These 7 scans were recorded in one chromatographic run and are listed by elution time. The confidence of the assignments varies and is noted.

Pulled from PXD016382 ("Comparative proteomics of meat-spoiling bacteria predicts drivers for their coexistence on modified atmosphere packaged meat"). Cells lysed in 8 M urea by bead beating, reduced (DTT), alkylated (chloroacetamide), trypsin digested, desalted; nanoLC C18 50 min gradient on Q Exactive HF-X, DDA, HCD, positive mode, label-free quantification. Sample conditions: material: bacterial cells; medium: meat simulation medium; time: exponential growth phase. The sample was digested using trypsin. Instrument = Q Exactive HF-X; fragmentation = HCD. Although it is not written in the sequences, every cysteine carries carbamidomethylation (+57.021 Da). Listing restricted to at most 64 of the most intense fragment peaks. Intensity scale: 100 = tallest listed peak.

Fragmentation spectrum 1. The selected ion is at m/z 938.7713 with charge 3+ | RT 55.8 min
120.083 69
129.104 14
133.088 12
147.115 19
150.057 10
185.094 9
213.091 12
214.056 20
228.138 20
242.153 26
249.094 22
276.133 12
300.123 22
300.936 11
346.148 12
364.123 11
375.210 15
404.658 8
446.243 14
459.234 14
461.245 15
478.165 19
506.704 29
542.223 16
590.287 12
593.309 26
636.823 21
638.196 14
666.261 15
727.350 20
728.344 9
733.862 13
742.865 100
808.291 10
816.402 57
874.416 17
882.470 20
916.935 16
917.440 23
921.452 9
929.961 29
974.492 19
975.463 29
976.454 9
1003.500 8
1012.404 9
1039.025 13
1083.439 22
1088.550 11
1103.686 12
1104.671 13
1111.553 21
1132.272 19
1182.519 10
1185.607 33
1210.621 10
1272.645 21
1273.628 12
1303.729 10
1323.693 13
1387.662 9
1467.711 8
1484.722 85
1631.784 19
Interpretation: TM[Oxidation]DNCVAFGAVFPDSPITFHEANEK as its M+1 isotope (prob. 0.99)
Molecular formula: C123H181N31O41S2
Calculated mass: 2812.2473 Da
Explained intensity: 67%
Backbone bonds with an ion: 21 of 24
Observed mass: 2813.292 Da (M+1 peak)
Order not shown by the fragments: T1-M2, A22-E24
Ions assigned:
120.083 69 immonium F
129.104 14 y1-H2O
133.088 12 ?
147.115 19 y1
150.057 10 ?
185.094 9 b2-CH4SO
213.091 12 PD internal
214.056 20 ?
228.138 20 GAV internal
242.153 26 ?
249.094 22 b2
276.133 12 ?
300.123 22 b3-CH4SO
300.936 11 ?
346.148 12 ?
364.123 11 b3
375.210 15 VAFG internal
404.658 8 ?
446.243 14 ?
459.234 14 ?
461.245 15 y4
478.165 19 b4
506.704 29 ?
542.223 16 ?
590.287 12 y5
593.309 26 y10^2
636.823 21 y11^2
638.196 14 b5
666.261 15 ?
727.350 20 y6
728.344 9 ?
733.862 13 y13-H2O^2
742.865 100 y13^2
808.291 10 ?
816.402 57 y14^2
874.416 17 y7
882.470 20 ?
916.935 16 ?
917.440 23 ?
921.452 9 y17-NH3^2
929.961 29 y17^2
974.492 19 ?
975.463 29 y8
976.454 9 ?
1003.500 8 y18^2
1012.404 9 b9
1039.025 13 y19^2
1083.439 22 b10
1088.550 11 y9
1103.686 12 ?
1104.671 13 ?
1111.553 21 ?
1132.272 19 ?
1182.519 10 b11
1185.607 33 y10
1210.621 10 ?
1272.645 21 y11
1273.628 12 ?
1303.729 10 ?
1323.693 13 ?
1387.662 9 y12
1467.711 8 y13-NH3
1484.722 85 y13
1631.784 19 y14

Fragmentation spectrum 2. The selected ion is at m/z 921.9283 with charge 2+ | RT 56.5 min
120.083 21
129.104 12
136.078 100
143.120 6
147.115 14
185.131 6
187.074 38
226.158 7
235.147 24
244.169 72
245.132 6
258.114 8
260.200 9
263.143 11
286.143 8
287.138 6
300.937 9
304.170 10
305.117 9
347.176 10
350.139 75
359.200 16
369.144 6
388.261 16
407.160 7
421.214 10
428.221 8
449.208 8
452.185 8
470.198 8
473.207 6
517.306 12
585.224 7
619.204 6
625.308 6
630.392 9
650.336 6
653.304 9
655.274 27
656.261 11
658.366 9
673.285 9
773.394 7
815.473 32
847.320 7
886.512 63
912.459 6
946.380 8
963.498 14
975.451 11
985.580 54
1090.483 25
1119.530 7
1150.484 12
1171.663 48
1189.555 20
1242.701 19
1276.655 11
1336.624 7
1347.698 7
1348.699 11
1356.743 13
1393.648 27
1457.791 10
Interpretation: GEYVGFVDSDDWIDPK as its M+1 isotope (prob. 0.99)
Molecular formula: C84H116N18O29
Calculated mass: 1840.8156 Da
Explained intensity: 50%
Backbone bonds with an ion: 12 of 15
Protein's organism: Carnobacterium divergens
Observed mass: 1841.842 Da (M+1 peak)
Order not shown by the fragments: G1-E2, S9-D10, W12-I13
Ions assigned:
120.083 21 immonium F
129.104 12 y1-H2O
136.078 100 immonium Y
143.120 6 ?
147.115 14 y1
185.131 6 ?
187.074 38 b2
226.158 7 y2-H2O
235.147 24 YV-CO internal
244.169 72 y2
245.132 6 ?
258.114 8 ?
260.200 9 ?
263.143 11 YV internal
286.143 8 ?
287.138 6 ?
300.937 9 ?
304.170 10 VGF internal
305.117 9 ?
347.176 10 ?
350.139 75 b3
359.200 16 y3
369.144 6 ?
388.261 16 ?
407.160 7 ?
421.214 10 a4
428.221 8 ?
449.208 8 b4
452.185 8 ?
470.198 8 ?
473.207 6 ?
517.306 12 ?
585.224 7 ?
619.204 6 ?
625.308 6 a6
630.392 9 ?
650.336 6 ?
653.304 9 b6
655.274 27 ?
656.261 11 ?
658.366 9 y5
673.285 9 ?
773.394 7 y6
815.473 32 ?
847.320 7 ?
886.512 63 ?
912.459 6 ?
946.380 8 ?
963.498 14 ?
975.451 11 y8
985.580 54 ?
1090.483 25 y9
1119.530 7 ?
1150.484 12 ?
1171.663 48 ?
1189.555 20 y10
1242.701 19 ?
1276.655 11 ?
1336.624 7 y11
1347.698 7 ?
1348.699 11 ?
1356.743 13 ?
1393.648 27 y12
1457.791 10 ?

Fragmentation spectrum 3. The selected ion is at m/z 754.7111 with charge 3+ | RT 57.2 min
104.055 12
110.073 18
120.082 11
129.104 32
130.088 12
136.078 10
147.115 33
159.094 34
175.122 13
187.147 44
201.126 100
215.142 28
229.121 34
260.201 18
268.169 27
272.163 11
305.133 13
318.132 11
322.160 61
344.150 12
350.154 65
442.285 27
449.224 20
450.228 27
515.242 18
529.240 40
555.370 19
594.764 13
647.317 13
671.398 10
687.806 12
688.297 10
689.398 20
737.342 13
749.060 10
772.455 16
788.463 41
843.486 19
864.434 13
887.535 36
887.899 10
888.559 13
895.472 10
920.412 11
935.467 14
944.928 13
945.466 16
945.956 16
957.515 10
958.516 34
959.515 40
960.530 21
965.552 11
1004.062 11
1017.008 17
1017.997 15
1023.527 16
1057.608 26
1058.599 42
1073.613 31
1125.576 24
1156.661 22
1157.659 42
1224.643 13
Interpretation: DLDEDKGFHMWVVSDNLLK as its M+1 isotope (prob. 0.99)
Molecular formula: C101H153N25O32S
Calculated mass: 2260.0834 Da
Explained intensity: 47%
Backbone bonds with an ion: 12 of 18
Protein's organism: Carnobacterium divergens
Observed mass: 2261.111 Da (M+1 peak)
Order not shown by the fragments: D1-L2, E4-F8, S14-D15
Ions assigned:
104.055 12 immonium M
110.073 18 immonium H
120.082 11 immonium F
129.104 32 y1-H2O
130.088 12 y1-NH3
136.078 10 ?
147.115 33 y1
159.094 34 immonium W
175.122 13 ?
187.147 44 y3^2
201.126 100 a2
215.142 28 ?
229.121 34 b2
260.201 18 y2
268.169 27 ?
272.163 11 ?
305.133 13 ?
318.132 11 ?
322.160 61 ?
344.150 12 b3
350.154 65 b6-NH3^2
442.285 27 ?
449.224 20 ?
450.228 27 ?
515.242 18 ?
529.240 40 b9^2
555.370 19 ?
594.764 13 b10^2
647.317 13 ?
671.398 10 ?
687.806 12 b11^2
688.297 10 ?
689.398 20 y6
737.342 13 b12^2
749.060 10 ?
772.455 16 ?
788.463 41 y7
843.486 19 ?
864.434 13 ?
887.535 36 y8
887.899 10 b15^2
888.559 13 ?
895.472 10 ?
920.412 11 b8
935.467 14 ?
944.928 13 b16^2
945.466 16 ?
945.956 16 ?
957.515 10 ?
958.516 34 ?
959.515 40 ?
960.530 21 ?
965.552 11 ?
1004.062 11 ?
1017.008 17 y17^2
1017.997 15 ?
1023.527 16 ?
1057.608 26 ?
1058.599 42 ?
1073.613 31 y9
1125.576 24 ?
1156.661 22 ?
1157.659 42 ?
1224.643 13 ?

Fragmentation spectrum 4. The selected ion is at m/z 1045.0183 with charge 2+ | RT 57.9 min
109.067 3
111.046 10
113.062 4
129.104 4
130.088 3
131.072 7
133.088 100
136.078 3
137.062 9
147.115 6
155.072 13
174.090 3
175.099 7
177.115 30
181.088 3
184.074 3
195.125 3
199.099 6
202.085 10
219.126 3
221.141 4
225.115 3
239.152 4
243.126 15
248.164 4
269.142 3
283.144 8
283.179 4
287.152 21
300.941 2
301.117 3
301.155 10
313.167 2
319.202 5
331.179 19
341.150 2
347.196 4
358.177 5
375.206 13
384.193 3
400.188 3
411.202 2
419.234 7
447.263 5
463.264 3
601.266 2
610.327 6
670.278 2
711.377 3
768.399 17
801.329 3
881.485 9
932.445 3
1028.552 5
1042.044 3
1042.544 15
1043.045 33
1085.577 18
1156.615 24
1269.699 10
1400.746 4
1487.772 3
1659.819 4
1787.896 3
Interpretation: NSVGAGDSMIAGFIGTYQATK as its M+1 isotope (prob. 0.99)
Molecular formula: C90H142N24O31S
Calculated mass: 2086.9994 Da
Explained intensity: 38%
Backbone bonds with an ion: 18 of 20
Protein's organism: Carnobacterium divergens
Observed mass: 2088.022 Da (M+1 peak)
Order not shown by the fragments: N1-S2, G6-D7
Ions assigned:
109.067 3 ?
111.046 10 ?
113.062 4 ?
129.104 4 y1-H2O
130.088 3 y1-NH3
131.072 7 ?
133.088 100 ?
136.078 3 immonium Y
137.062 9 ?
147.115 6 y1
155.072 13 ?
174.090 3 a2
175.099 7 ?
177.115 30 ?
181.088 3 ?
184.074 3 b2-H2O
195.125 3 ?
199.099 6 ?
202.085 10 b2
219.126 3 ?
221.141 4 ?
225.115 3 ?
239.152 4 ?
243.126 15 ?
248.164 4 y2
269.142 3 ?
283.144 8 b3-H2O
283.179 4 ?
287.152 21 ?
300.941 2 ?
301.117 3 GAGD internal
301.155 10 b3
313.167 2 ?
319.202 5 y3
331.179 19 ?
341.150 2 b4-NH3
347.196 4 ?
358.177 5 b4
375.206 13 GFIG internal
384.193 3 ?
400.188 3 ?
411.202 2 b5-H2O
419.234 7 FIGT internal
447.263 5 y4
463.264 3 ?
601.266 2 b7
610.327 6 y5
670.278 2 ?
711.377 3 y6
768.399 17 y7
801.329 3 b9-H2O
881.485 9 y8
932.445 3 ?
1028.552 5 y9
1042.044 3 ?
1042.544 15 ?
1043.045 33 ?
1085.577 18 y10
1156.615 24 y11
1269.699 10 y12
1400.746 4 y13
1487.772 3 y14
1659.819 4 y16
1787.896 3 y18

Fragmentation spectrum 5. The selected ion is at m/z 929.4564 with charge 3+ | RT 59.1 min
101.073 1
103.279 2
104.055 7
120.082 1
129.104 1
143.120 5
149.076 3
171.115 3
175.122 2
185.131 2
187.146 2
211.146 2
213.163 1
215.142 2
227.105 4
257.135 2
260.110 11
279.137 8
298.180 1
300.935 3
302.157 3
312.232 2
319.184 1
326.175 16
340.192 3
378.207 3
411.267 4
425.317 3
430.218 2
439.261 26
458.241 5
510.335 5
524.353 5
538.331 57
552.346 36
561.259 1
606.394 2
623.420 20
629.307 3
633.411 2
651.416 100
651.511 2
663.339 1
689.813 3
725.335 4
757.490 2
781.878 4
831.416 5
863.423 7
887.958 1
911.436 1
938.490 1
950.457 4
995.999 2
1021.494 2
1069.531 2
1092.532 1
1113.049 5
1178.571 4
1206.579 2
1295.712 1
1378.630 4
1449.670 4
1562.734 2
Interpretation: GIMQMSFDTIVLAGDNAASPHGNPGER as its M+1 isotope (prob. 0.99)
Molecular formula: C117H185N35O40S2
Calculated mass: 2784.2959 Da
Explained intensity: 21%
Backbone bonds with an ion: 20 of 26
Observed mass: 2785.347 Da (M+1 peak)
Order not shown by the fragments: G1-I2, G14-D15, P20-H21, G22-N23, P24-E26
Ions assigned:
101.073 1 immonium Q
103.279 2 ?
104.055 7 immonium M
120.082 1 immonium F
129.104 1 ?
143.120 5 a2
149.076 3 ?
171.115 3 b2
175.122 2 y1
185.131 2 ?
187.146 2 ?
211.146 2 ?
213.163 1 ?
215.142 2 ?
227.105 4 ?
257.135 2 ?
260.110 11 ?
279.137 8 ?
298.180 1 ?
300.935 3 ?
302.157 3 b3
312.232 2 ?
319.184 1 ?
326.175 16 ?
340.192 3 ?
378.207 3 ?
411.267 4 ?
425.317 3 ?
430.218 2 b4
439.261 26 ?
458.241 5 y4
510.335 5 ?
524.353 5 ?
538.331 57 ?
552.346 36 ?
561.259 1 b5
606.394 2 ?
623.420 20 ?
629.307 3 y6
633.411 2 ?
651.416 100 ?
651.511 2 ?
663.339 1 ?
689.813 3 y14^2
725.335 4 y15^2
757.490 2 ?
781.878 4 y16^2
831.416 5 y17^2
863.423 7 y8
887.958 1 y18^2
911.436 1 ?
938.490 1 y19^2
950.457 4 y9
995.999 2 y20^2
1021.494 2 y10
1069.531 2 y21^2
1092.532 1 y11
1113.049 5 y22^2
1178.571 4 y23^2
1206.579 2 y12
1295.712 1 ?
1378.630 4 y14
1449.670 4 y15
1562.734 2 ?

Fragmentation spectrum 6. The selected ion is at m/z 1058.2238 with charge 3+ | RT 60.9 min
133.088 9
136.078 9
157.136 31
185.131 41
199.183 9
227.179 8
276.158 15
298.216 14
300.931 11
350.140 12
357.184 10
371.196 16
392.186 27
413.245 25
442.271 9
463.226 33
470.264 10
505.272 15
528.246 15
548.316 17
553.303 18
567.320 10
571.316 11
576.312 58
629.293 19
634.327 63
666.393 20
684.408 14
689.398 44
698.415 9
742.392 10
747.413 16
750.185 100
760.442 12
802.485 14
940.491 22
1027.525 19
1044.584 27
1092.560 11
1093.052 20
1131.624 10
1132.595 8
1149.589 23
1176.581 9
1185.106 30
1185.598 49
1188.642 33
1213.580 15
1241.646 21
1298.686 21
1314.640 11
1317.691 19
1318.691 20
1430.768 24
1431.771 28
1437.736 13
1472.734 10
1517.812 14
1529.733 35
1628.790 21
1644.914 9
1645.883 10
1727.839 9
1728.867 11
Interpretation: ALIDYLLAN[Deamidated]GTQGLVVGGTTGESPTLTHDEK as its M+1 isotope (prob. 0.45); ALIDYLLANGTQGLVVGGTTGESPTLTHDEK as its M+2 isotope (prob. 0.40); ALIDYLLANGTQ[Deamidated]GLVVGGTTGESPTLTHDEK as its M+1 isotope (prob. 0.05)
Protein's organism: Carnobacterium divergens
Observed mass: 3171.650 Da (M+1 peak)
Ions assigned (first sequence):
133.088 9 ?
136.078 9 immonium Y
157.136 31 a2
185.131 41 b2
199.183 9 ?
227.179 8 ?
276.158 15 y2
298.216 14 b3
300.931 11 ?
350.140 12 ?
357.184 10 LAN[Deamidated]G internal
371.196 16 ?
392.186 27 IDY internal
413.245 25 b4
442.271 9 ?
463.226 33 ?
470.264 10 ?
505.272 15 LIDY internal
528.246 15 y4
548.316 17 a5
553.303 18 ?
567.320 10 ?
571.316 11 ?
576.312 58 b5
629.293 19 y5
634.327 63 ?
666.393 20 ?
684.408 14 ?
689.398 44 b6
698.415 9 ?
742.392 10 y6
747.413 16 ?
750.185 100 ?
760.442 12 ?
802.485 14 b7
940.491 22 y8
1027.525 19 y9
1044.584 27 ?
1092.560 11 y22^2
1093.052 20 y22^2+i
1131.624 10 ?
1132.595 8 ?
1149.589 23 ?
1176.581 9 y24-H2O^2
1185.106 30 ?
1185.598 49 y24^2
1188.642 33 ?
1213.580 15 y11
1241.646 21 ?
1298.686 21 y26^2
1314.640 11 y12
1317.691 19 ?
1318.691 20 ?
1430.768 24 ?
1431.771 28 ?
1437.736 13 y28^2
1472.734 10 y14
1517.812 14 ?
1529.733 35 y15
1628.790 21 y16
1644.914 9 ?
1645.883 10 ?
1727.839 9 y17
1728.867 11 ?

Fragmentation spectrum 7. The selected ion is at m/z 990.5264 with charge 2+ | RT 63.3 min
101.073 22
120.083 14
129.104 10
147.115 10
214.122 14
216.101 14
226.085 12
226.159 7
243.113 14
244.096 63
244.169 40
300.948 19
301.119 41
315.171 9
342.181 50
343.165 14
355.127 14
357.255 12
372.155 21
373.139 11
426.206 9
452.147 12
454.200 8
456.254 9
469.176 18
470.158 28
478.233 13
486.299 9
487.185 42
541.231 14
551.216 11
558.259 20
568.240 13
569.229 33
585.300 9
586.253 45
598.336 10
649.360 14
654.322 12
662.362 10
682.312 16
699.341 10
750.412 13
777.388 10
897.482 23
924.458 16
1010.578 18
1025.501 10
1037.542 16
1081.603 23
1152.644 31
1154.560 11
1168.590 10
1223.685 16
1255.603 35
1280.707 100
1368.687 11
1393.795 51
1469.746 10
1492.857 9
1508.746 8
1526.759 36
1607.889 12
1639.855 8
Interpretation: NEGADVIGAAAIFTYELPK as its M+1 isotope (prob. 0.99)
Molecular formula: C90H139N21O29
Calculated mass: 1978.0048 Da
Explained intensity: 67%
Backbone bonds with an ion: 17 of 18
Protein's organism: Carnobacterium divergens
Observed mass: 1979.038 Da (M+1 peak)
Order not shown by the fragments: N1-E2
Ions assigned:
101.073 22 ?
120.083 14 immonium F
129.104 10 y1-H2O
147.115 10 y1
214.122 14 AAA internal
216.101 14 a2
226.085 12 b2-H2O
226.159 7 y2-H2O
243.113 14 ?
244.096 63 b2
244.169 40 y2
300.948 19 ?
301.119 41 b3
315.171 9 ?
342.181 50 ?
343.165 14 GADV internal
355.127 14 b4-NH3
357.255 12 y3
372.155 21 b4
373.139 11 EGAD internal
426.206 9 ?
452.147 12 ?
454.200 8 ?
456.254 9 ?
469.176 18 b5-H2O
470.158 28 b5-NH3
478.233 13 ?
486.299 9 y4
487.185 42 b5
541.231 14 ?
551.216 11 ?
558.259 20 a6
568.240 13 b6-H2O
569.229 33 b6-NH3
585.300 9 ?
586.253 45 b6
598.336 10 ?
649.360 14 y5
654.322 12 ?
662.362 10 ?
682.312 16 b7-NH3
699.341 10 b7
750.412 13 y6
777.388 10 ?
897.482 23 y7
924.458 16 ?
1010.578 18 y8
1025.501 10 ?
1037.542 16 ?
1081.603 23 y9
1152.644 31 y10
1154.560 11 ?
1168.590 10 ?
1223.685 16 y11
1255.603 35 ?
1280.707 100 y12
1368.687 11 ?
1393.795 51 y13
1469.746 10 ?
1492.857 9 y14
1508.746 8 ?
1526.759 36 ?
1607.889 12 y15
1639.855 8 ?